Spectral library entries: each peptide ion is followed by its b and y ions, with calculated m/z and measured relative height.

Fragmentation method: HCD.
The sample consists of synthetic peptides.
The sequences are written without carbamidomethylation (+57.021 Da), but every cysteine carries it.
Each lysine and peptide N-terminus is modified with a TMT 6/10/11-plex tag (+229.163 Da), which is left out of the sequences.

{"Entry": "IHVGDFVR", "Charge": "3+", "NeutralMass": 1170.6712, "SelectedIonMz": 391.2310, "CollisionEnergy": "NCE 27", "mzs": [692.373, 593.304, 536.283, 480.313, 449.753, 421.256, 415.219, 376.219, 346.690, 343.254, 318.705, 290.194, 274.187, 240.660, 175.119], "intensities": [0.16, 0.99, 0.17, 1.00, 0.03, 0.26, 0.03, 0.15, 0.04, 0.38, 0.06, 0.05, 0.03, 0.45, 0.10], "ion": ["y6", "y5", "y4", "b2", "b6(2+)", "y3", "y7(2+)", "b5(2+)", "y6(2+)", "b1", "b4(2+)", "b3(2+)", "y2", "b2(2+)", "y1"]}

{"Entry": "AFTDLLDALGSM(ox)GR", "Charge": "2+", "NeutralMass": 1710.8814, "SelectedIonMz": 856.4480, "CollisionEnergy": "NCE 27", "mzs": [1411.689, 1333.720, 1264.620, 1246.688, 1189.667, 1163.573, 1076.583, 1048.546, 1005.545, 935.461, 890.518, 822.377, 777.434, 707.350, 664.350, 636.313, 549.323, 523.229, 466.208, 448.276, 379.176, 301.207, 232.140, 175.119], "intensities": [0.07, 0.01, 0.05, 0.04, 0.08, 0.05, 0.08, 0.28, 0.68, 0.07, 0.15, 0.11, 0.15, 1.00, 0.88, 0.04, 0.13, 0.16, 0.03, 0.28, 0.03, 0.45, 0.07, 0.08], "ion": ["y13", "b11", "y12", "b10", "b9", "y11", "b8", "y10", "b7", "y9", "b6", "y8", "b5", "y7", "b4", "y6", "b3", "y5", "y4", "b2", "y3", "b1", "y2", "y1"]}

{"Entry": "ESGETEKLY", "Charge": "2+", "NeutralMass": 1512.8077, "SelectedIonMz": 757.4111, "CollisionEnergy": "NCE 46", "mzs": [1155.609, 882.513, 862.399, 781.466, 733.357, 652.423, 632.309, 610.332, 503.266, 446.245, 359.213, 182.081], "intensities": [0.04, 0.10, 0.65, 0.09, 0.49, 0.26, 1.00, 0.08, 0.36, 0.44, 0.95, 0.04], "ion": ["y8", "y5", "b6", "y4", "b5", "y3", "b4", "b7(2+)", "b3", "b2", "b1", "y1"]}

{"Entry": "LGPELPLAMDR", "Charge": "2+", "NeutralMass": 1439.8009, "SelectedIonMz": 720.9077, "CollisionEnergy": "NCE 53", "mzs": [815.444, 739.455, 702.360, 626.371, 605.308, 497.328, 492.223, 421.186, 400.276, 343.254, 290.146, 175.119], "intensities": [0.03, 0.14, 0.06, 0.50, 0.02, 0.03, 0.04, 0.04, 0.34, 0.37, 0.07, 1.00], "ion": ["y7", "b5", "y6", "b4", "y5", "b3", "y4", "y3", "b2", "b1", "y2", "y1"]}

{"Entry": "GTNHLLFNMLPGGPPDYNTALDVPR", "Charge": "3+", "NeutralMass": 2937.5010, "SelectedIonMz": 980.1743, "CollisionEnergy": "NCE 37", "mzs": [1568.770, 1471.718, 1414.696, 1370.745, 1357.675, 1260.622, 1257.661, 1163.569, 1126.621, 1048.542, 1012.578, 888.477, 885.479, 865.509, 784.889, 771.436, 752.425, 685.876, 679.341, 670.388, 639.341, 630.815, 629.334, 599.351, 563.814, 506.793, 502.282, 486.267, 433.258, 388.239, 376.716, 371.240, 320.174, 287.192, 272.172, 175.119], "intensities": [0.23, 0.05, 0.03, 0.03, 0.07, 0.14, 0.07, 0.05, 0.14, 0.28, 0.06, 0.02, 0.09, 0.20, 0.03, 0.06, 0.31, 0.02, 0.13, 0.05, 0.59, 0.04, 0.19, 0.04, 0.64, 0.27, 0.34, 0.07, 0.69, 0.03, 0.94, 0.54, 1.00, 0.02, 0.22, 0.17], "ion": ["y15", "y14", "y13", "b10", "y12", "y11", "b9", "y10", "b8", "y9", "b7", "b15(2+)", "y8", "b6", "y15(2+)", "y7", "b5", "b10(2+)", "y12(2+)", "y6", "b4", "y11(2+)", "b9(2+)", "y5", "b8(2+)", "b7(2+)", "b3", "y4", "b6(2+)", "b2", "b5(2+)", "y3", "b4(2+)", "b1", "y2", "y1"]}